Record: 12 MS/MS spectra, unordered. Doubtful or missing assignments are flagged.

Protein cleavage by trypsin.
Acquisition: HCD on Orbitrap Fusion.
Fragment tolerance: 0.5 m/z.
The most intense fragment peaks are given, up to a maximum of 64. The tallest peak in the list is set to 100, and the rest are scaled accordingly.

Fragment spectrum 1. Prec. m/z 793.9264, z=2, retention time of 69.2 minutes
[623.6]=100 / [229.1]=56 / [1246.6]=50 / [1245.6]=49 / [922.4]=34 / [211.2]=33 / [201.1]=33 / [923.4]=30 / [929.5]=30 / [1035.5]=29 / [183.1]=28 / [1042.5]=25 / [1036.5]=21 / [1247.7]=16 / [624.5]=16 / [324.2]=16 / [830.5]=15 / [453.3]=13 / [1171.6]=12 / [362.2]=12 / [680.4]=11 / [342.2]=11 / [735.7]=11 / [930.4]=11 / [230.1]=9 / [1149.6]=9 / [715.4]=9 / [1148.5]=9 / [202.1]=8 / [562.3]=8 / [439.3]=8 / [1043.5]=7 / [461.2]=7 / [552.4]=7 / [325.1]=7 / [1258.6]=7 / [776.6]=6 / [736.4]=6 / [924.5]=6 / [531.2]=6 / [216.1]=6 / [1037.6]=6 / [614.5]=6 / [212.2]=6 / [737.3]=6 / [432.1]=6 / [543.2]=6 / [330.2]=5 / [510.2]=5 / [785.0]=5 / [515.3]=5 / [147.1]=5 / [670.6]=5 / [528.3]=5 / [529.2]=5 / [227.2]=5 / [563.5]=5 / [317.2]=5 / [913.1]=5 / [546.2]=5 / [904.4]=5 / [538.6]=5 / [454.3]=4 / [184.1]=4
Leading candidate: DLLPLIEGC[Propionamide]TVNTK
Probability correct: 75%
Matched peaks: 147.1 (y1), 201.1 (a2), 211.2 (b2-H2O), 229.1 (b2), 324.2 (b3-H2O), 342.2 (b3), 362.2 (y3), 439.3 (b4), 461.2 (y4), 552.4 (b5), 562.3 (y5), 623.6 (y11²⁺), 736.4 (y6), 776.6 (b7-H2O), 785.0 (prec-H2O²⁺), 904.4 (y8-H2O), 922.4 (y8), 1035.5 (y9), 1036.5 (y9 iso1), 1148.5 (y10), 1245.6 (y11)

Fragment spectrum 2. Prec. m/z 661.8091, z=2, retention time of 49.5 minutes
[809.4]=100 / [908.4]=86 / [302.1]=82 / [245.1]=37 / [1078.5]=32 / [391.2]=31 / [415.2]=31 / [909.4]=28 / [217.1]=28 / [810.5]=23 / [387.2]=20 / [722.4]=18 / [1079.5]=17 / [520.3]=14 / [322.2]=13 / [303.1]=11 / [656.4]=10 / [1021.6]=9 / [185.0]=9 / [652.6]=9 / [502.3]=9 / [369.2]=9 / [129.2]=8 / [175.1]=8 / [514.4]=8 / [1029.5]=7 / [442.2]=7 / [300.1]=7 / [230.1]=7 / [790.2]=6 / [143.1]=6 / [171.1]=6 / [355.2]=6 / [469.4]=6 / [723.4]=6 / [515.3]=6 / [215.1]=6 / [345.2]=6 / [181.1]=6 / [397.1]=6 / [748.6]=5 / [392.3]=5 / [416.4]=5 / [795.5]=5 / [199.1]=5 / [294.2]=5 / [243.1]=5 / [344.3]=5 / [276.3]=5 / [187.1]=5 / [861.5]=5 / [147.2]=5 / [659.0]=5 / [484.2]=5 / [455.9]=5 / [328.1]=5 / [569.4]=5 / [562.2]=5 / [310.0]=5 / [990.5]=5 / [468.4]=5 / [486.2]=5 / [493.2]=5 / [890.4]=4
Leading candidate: DEGLVSSN[Deamidated]EPFK
Probability correct: 98%
Bonds covered: 9 of 11
Matched peaks: 129.2 (y1-H2O), 147.2 (y1), 217.1 (a2), 245.1 (b2), 276.3 (y2-H2O), 294.2 (y2), 302.1 (b3), 387.2 (a4), 391.2 (y3), 392.3 (y3 iso1), 397.1 (b4-H2O), 415.2 (b4), 416.4 (b4 iso1), 486.2 (a5), 502.3 (y4-H2O or y9-H2O²⁺), 514.4 (b5), 520.3 (y4), 722.4 (y6), 723.4 (y6 iso1), 809.4 (y7), 810.5 (y7 iso1), 890.4 (y8-H2O), 908.4 (y8), 909.4 (y8 iso1), 1021.6 (y9), 1029.5 (b10), 1078.5 (y10), 1079.5 (y10 iso1)

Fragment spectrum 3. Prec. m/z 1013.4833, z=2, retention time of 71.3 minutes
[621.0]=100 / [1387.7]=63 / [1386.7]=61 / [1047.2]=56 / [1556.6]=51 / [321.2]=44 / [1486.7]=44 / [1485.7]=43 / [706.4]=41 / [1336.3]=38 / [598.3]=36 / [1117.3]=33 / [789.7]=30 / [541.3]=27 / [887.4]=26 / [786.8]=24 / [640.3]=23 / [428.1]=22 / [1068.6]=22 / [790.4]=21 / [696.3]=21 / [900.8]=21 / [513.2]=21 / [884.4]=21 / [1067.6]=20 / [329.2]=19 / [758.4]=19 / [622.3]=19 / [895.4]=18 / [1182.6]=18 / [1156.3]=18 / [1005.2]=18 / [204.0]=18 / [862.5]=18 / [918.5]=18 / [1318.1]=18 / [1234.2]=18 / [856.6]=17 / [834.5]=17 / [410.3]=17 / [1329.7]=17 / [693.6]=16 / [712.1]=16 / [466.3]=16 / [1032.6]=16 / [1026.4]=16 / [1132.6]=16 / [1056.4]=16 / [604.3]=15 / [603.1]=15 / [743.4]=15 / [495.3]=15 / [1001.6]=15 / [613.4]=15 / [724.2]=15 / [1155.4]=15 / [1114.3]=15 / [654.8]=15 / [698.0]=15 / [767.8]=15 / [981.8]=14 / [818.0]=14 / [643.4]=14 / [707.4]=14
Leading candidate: APDGSIVGFDYDIGNALC[Propionamide]K
Probability correct: 40%
Matched peaks: 321.2 (y2), 410.3 (b5-H2O), 428.1 (b5), 513.2 (a6), 541.3 (b6), 622.3 (b7-H2O), 640.3 (b7), 743.4 (y13²⁺), 887.4 (y8-NH3), 1067.6 (y9), 1182.6 (y10), 1329.7 (y11), 1386.7 (y12), 1387.7 (y12 iso1), 1485.7 (y13), 1486.7 (y13 iso1)

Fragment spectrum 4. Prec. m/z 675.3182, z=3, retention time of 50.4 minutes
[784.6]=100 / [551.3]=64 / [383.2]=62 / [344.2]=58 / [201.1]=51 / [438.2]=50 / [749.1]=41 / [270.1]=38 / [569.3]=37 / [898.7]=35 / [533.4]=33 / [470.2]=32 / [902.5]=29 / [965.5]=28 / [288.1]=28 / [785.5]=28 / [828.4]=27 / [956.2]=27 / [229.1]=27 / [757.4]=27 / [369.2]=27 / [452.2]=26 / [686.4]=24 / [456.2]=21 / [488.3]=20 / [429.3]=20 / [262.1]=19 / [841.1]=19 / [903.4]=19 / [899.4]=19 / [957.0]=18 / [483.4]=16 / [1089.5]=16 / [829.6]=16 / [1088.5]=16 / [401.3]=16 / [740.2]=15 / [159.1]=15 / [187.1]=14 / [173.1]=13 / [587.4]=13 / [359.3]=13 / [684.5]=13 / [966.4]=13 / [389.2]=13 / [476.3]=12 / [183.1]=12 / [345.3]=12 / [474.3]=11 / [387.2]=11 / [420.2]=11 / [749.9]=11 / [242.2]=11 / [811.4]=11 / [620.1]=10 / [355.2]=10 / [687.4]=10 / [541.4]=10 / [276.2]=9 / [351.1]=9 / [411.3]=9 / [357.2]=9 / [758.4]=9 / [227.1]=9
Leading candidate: LDDIAEEC[Propionamide]VHAAPDDLAR
Probability correct: 70%
Matched peaks: 201.1 (a2), 344.2 (b3), 359.3 (y3), 429.3 (a4), 456.2 (y4-H2O), 474.3 (y4), 483.4 (y9²⁺), 620.1 (y11²⁺), 684.5 (y12²⁺), 686.4 (y6), 687.4 (y6 iso1), 749.1 (y13²⁺), 757.4 (y7), 758.4 (y7 iso1), 784.6 (y14²⁺), 828.4 (y8), 829.6 (y8 iso1), 841.1 (y15²⁺), 898.7 (y16²⁺), 956.2 (y17²⁺), 965.5 (y9), 966.4 (y9 iso1)

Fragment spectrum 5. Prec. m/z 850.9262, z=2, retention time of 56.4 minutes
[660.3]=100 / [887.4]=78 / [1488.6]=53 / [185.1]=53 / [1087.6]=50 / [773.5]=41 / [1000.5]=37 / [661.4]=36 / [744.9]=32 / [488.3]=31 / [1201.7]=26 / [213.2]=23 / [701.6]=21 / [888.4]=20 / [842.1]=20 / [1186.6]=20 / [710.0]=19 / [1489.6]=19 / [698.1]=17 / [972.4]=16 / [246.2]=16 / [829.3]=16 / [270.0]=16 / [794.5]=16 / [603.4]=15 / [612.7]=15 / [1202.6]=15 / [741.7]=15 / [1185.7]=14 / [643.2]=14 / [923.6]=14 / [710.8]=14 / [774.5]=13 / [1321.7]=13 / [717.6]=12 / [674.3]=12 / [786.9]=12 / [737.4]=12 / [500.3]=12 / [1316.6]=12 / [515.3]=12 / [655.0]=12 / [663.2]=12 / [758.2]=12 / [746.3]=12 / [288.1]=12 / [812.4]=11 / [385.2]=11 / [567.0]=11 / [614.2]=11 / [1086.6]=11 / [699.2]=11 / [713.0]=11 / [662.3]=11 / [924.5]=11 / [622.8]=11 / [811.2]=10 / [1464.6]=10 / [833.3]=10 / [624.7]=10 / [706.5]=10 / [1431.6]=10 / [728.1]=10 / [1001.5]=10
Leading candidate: LVGN[Deamidated]DNSLNIGDEIAR
Probability correct: 98%
Bonds covered: 13 of 15
Matched peaks: 185.1 (a2), 213.2 (b2), 246.2 (y2), 385.2 (b4), 488.3 (y4), 500.3 (b5), 603.4 (y5), 614.2 (b6), 660.3 (y6), 661.4 (y6 iso1), 744.9 (y14²⁺), 773.5 (y7), 774.5 (y7 iso1), 794.5 (y15²⁺), 842.1 (prec-H2O²⁺), 887.4 (y8), 888.4 (y8 iso1), 1000.5 (y9), 1001.5 (y9 iso1), 1087.6 (y10), 1201.7 (y11), 1202.6 (y11 iso1), 1316.6 (y12), 1431.6 (y13), 1488.6 (y14), 1489.6 (y14 iso1)

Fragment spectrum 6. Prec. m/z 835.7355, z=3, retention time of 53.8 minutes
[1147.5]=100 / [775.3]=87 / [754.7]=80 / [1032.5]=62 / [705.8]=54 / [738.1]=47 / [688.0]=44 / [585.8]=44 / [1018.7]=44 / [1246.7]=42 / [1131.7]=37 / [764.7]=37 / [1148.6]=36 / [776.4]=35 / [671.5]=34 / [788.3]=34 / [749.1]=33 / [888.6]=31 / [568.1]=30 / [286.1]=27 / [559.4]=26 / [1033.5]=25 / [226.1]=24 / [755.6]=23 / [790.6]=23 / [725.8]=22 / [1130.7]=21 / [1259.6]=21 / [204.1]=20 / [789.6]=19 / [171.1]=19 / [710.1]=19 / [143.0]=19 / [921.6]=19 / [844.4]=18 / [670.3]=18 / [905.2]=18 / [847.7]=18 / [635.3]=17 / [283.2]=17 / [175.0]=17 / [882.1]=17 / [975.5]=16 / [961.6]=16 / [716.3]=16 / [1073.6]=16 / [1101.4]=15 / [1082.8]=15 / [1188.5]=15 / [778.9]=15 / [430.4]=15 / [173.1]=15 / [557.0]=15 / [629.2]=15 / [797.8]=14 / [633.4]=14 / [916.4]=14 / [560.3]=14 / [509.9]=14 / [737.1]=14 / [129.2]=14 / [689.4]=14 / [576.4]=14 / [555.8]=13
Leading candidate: AVDPNAGYGANTGAVDGSLSEEAALR
Probability correct: 99%
Bonds covered: 16 of 25
Matched peaks: 143.0 (a2), 171.1 (b2), 175.0 (y1), 286.1 (b3), 430.4 (y4), 559.4 (y5), 568.1 (b6), 585.8 (b13-H2O²⁺), 670.3 (y6-H2O), 688.0 (y14²⁺), 775.3 (y7), 776.4 (y7 iso1), 788.3 (b8), 888.6 (y8), 916.4 (b10), 975.5 (y9), 1032.5 (y10), 1033.5 (y10 iso1), 1147.5 (y11), 1148.6 (y11 iso1), 1188.5 (b13), 1246.7 (y12), 1259.6 (b14)

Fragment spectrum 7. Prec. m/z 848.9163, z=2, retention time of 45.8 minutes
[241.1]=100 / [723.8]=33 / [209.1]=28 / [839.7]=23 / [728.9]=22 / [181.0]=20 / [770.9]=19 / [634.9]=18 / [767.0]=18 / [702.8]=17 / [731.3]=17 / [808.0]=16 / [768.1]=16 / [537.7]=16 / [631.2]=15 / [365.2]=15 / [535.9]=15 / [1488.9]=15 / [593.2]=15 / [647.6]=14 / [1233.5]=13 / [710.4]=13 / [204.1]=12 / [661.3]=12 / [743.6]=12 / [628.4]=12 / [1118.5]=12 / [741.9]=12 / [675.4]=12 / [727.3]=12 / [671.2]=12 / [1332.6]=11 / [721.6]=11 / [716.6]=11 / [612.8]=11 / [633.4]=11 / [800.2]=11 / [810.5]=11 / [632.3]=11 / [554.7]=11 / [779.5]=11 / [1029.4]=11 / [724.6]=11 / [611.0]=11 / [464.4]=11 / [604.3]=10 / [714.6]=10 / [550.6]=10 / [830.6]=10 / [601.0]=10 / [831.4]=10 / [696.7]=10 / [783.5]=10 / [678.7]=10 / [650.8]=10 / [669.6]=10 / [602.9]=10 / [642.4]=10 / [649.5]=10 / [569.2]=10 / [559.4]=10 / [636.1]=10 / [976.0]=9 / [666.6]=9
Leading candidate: no reliable match

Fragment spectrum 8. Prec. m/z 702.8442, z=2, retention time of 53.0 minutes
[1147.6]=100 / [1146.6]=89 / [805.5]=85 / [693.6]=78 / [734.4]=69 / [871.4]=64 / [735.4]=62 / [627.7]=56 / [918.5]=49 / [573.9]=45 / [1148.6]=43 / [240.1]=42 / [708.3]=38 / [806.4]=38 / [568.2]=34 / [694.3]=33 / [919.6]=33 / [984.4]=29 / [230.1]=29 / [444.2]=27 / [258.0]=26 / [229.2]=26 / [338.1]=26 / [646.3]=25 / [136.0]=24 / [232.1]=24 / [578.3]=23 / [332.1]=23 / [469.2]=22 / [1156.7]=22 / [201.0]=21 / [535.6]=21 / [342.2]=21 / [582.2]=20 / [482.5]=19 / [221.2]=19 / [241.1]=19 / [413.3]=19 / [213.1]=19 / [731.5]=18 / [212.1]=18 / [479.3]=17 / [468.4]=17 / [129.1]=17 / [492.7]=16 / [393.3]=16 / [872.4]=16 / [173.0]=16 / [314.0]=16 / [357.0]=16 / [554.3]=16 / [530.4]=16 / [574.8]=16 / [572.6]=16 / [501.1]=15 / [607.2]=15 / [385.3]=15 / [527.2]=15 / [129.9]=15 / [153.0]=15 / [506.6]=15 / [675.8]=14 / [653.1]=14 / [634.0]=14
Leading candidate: QEPMLAGVVC[Carbamidomethyl]GSR at M+1
Probability correct: 99%
Bonds covered: 6 of 12
Matched peaks: 230.1 (a2), 240.1 (b2-H2O), 258.0 (b2), 469.2 (b4-NH3), 479.3 (y4), 573.9 (y11²⁺), 578.3 (y5), 693.6 (prec-H2O²⁺), 734.4 (y7), 805.5 (y8), 806.4 (y8 iso1), 918.5 (y9), 919.6 (y9 iso1), 1146.6 (y11)

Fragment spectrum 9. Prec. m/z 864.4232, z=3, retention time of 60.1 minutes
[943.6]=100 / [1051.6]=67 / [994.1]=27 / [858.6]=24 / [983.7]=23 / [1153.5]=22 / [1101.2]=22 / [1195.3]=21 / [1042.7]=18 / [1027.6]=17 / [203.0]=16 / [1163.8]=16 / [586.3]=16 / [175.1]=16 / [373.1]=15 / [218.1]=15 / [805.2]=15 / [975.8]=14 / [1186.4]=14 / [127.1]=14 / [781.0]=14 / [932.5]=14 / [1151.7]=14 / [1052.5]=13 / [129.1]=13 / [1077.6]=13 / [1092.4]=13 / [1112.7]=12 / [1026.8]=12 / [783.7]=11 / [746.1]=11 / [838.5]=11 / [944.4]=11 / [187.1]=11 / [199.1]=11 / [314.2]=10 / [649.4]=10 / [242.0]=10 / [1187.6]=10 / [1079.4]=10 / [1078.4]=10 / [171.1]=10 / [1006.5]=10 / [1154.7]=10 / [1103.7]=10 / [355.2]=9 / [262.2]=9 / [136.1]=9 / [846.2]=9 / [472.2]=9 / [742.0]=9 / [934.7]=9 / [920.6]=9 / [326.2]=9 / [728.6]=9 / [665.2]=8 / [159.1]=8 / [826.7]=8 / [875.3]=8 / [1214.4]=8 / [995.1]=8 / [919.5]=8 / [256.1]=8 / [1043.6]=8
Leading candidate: AMSTVDTPIDYLNTHGTSTPVGDAK
Probability correct: 90%
Bonds covered: 12 of 24
Matched peaks: 129.1 (y1-H2O), 136.1 (imm(Y)), 175.1 (a2), 203.0 (b2), 218.1 (y2), 262.2 (a3), 373.1 (b4-H2O or y4-NH3), 472.2 (b5-H2O or y5-NH3), 586.3 (y6), 781.0 (y15²⁺), 838.5 (y16²⁺), 875.3 (y9), 932.5 (y10), 943.6 (y18²⁺), 994.1 (y19²⁺), 1051.6 (y20²⁺), 1101.2 (y21²⁺), 1151.7 (y22²⁺), 1195.3 (y23²⁺)

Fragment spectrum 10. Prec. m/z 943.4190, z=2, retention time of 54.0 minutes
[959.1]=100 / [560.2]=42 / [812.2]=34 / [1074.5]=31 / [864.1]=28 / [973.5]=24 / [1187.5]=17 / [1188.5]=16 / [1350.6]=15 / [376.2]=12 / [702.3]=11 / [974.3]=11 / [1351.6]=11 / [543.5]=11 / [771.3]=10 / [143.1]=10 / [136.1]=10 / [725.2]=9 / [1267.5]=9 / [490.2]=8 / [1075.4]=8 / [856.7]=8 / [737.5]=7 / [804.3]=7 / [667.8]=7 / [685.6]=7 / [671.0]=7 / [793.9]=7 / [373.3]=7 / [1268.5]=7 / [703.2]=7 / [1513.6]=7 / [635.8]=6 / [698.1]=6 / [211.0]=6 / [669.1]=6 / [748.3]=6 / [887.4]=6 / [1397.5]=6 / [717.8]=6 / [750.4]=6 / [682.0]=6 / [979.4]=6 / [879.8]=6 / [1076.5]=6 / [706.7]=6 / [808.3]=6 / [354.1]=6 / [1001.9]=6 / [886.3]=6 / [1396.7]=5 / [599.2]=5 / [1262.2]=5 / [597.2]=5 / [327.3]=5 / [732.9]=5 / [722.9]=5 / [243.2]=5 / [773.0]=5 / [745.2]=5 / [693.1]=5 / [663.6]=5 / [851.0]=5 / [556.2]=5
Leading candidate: GIN[Deamidated]SYYLTSDGGTMSYR
Probability correct: 95%
Bonds covered: 8 of 16
Matched peaks: 136.1 (imm(Y)), 143.1 (a2), 373.3 (b4), 556.2 (y4), 771.3 (y7), 812.2 (b7), 886.3 (y8), 973.5 (y9), 974.3 (y9 iso1), 1074.5 (y10), 1075.4 (y10 iso1), 1187.5 (y11), 1188.5 (y11 iso1), 1350.6 (y12), 1351.6 (y12 iso1), 1513.6 (y13)

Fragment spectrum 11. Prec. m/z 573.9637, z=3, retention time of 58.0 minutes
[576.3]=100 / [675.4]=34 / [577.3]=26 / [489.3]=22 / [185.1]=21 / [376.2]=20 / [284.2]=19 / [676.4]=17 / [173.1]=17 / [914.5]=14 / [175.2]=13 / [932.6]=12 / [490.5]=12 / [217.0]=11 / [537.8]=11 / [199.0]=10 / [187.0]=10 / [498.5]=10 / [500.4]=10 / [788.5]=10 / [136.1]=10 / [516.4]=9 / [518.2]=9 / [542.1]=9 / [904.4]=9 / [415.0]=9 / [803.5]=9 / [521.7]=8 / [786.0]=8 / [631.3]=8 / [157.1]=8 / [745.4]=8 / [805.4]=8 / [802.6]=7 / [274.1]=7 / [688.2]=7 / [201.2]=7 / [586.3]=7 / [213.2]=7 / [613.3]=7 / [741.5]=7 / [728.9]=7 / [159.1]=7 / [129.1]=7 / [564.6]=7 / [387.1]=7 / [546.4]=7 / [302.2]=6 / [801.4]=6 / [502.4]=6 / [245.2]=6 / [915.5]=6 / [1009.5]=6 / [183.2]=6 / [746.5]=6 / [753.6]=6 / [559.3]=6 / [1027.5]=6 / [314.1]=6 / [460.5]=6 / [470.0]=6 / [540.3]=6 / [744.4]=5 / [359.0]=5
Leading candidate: no confident match

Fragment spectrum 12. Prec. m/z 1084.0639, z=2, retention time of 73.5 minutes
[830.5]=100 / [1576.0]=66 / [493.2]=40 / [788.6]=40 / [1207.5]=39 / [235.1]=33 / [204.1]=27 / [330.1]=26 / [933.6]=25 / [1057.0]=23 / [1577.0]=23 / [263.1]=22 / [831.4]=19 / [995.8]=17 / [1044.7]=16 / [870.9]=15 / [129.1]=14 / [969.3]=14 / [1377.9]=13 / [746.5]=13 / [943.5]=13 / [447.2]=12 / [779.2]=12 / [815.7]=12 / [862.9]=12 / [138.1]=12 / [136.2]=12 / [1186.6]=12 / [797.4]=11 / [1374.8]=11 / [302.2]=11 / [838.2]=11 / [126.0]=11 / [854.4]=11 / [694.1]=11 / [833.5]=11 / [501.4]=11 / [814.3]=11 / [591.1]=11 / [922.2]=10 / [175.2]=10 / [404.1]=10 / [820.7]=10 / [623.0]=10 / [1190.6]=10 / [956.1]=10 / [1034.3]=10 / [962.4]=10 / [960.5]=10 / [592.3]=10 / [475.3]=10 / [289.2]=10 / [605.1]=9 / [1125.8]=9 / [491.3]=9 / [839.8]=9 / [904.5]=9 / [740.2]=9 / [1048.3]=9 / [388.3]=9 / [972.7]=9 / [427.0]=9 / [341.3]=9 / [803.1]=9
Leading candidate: YVN[Deamidated]DVPTGIYTIPEISSIGK
Probability correct: 98%
Bonds covered: 11 of 19
Matched peaks: 129.1 (y1-H2O), 204.1 (y2), 235.1 (a2), 263.1 (b2), 404.1 (y4), 475.3 (b4-H2O), 491.3 (y5), 493.2 (b4), 740.2 (y14²⁺), 788.6 (y15²⁺), 830.5 (y8), 831.4 (y8 iso1), 838.2 (y16²⁺), 943.5 (y9 or b9-NH3), 960.5 (b9), 1044.7 (y10), 1190.6 (y11-NH3), 1207.5 (y11), 1377.9 (y13), 1576.0 (y15), 1577.0 (y15 iso1)